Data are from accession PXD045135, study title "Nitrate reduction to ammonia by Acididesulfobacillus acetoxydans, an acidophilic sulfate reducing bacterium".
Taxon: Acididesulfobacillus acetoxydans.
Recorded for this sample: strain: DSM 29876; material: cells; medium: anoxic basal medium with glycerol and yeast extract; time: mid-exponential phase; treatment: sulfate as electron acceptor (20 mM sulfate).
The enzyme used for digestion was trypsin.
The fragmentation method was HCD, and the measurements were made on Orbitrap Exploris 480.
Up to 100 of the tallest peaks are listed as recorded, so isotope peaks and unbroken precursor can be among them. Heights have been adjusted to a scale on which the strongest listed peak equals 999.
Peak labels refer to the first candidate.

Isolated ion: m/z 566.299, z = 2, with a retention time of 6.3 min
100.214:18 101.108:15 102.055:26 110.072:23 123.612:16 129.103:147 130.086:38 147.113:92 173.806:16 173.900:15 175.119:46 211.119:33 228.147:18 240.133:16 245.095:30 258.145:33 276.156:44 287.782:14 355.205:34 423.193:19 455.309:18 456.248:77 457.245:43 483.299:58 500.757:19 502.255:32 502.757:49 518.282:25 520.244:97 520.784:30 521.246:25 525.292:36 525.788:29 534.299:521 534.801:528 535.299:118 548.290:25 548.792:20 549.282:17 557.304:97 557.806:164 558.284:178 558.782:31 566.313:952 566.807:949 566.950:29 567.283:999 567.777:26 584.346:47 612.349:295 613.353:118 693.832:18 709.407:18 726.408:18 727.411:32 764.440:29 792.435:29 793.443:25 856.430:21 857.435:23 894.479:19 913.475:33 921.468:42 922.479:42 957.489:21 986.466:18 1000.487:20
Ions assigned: 101.11 K immonium, 102.06 E immonium, 129.10 y1-H2O, 130.09 y1-NH3, 147.11 y1, 211.12 b2-NH3, 228.15 b2, 258.15 y2-H2O, 276.16 y2, 355.21 b7²⁺, 423.19 y3, 455.31 a5, 456.25 y4-CH4SO, 483.30 b5, 520.24 y4, 521.25 y4 13C, 534.30 p-CH4SO²⁺, 534.80 p-CH4SO²⁺ 13C, 535.30 p-CH4SO²⁺ 13C2, 612.35 b6, 613.35 b6 13C, 709.41 b7, 792.44 b8-CH4SO, 793.44 b8-CH4SO 13C, 856.43 b8
Putative IDs:
1) ARAAIEPM[Oxidation]EK (prob. 99%)
Modified residues: oxidation on M8
Elemental formula: C47H82N14O16S
Calculated mass: 1130.5754 Da
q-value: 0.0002
Protein: DNA gyrase subunit A (gyrA, A0A8S0Y1R4)
Residues: 246-255
Protein's organism: Acididesulfobacillus acetoxydans
Neutral mass: 1130.583 Da
Order not shown by the fragments: A1-R2, A3-I5